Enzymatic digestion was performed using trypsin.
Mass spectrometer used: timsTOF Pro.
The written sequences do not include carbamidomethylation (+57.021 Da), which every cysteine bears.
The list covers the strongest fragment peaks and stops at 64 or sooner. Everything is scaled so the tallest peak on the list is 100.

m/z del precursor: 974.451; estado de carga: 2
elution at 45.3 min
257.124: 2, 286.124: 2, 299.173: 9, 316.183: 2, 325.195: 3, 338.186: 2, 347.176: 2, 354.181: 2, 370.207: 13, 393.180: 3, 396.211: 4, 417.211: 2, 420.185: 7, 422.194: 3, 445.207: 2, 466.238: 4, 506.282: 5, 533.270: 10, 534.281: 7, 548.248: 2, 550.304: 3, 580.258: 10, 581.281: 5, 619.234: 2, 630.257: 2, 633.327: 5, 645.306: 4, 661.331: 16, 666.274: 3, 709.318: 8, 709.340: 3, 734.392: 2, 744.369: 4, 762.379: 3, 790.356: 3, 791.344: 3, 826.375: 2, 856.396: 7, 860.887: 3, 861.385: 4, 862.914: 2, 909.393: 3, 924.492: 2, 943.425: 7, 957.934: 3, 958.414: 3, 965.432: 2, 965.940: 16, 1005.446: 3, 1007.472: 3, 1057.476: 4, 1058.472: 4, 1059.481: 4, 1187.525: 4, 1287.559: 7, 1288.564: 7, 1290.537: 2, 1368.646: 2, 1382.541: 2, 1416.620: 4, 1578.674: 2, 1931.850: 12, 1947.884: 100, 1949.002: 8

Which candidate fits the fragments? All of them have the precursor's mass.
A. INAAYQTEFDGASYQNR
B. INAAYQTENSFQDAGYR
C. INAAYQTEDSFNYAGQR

B fits best. Matching the b and y ions to the spectrum gives 9 for A, 15 for B and 9 for C.

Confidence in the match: 0.99
Peak assignments: 257.124 is NAA internal | 299.173 is b3 | 338.186 is y2 | 370.207 is b4 | 420.185 is NAAY internal | 466.238 is y4 | 533.270 is b5 | 661.331 is b6 | 709.318 is y6 | 744.369 is b7-H2O | 762.379 is b7 | 856.396 is y7 | 860.887 is y15++ | 861.385 is y15++ M+1 | 909.393 is y16-NH3++ | 943.425 is y8 | 965.432 is p-H2O++ | 965.940 is p-NH3++ | 1005.446 is b9 | 1057.476 is y9 | 1058.472 is y9 M+1 | 1059.481 is y9 M+2 | 1287.559 is y11 | 1288.564 is y11 M+1 | 1578.674 is y13 | 1947.884 is p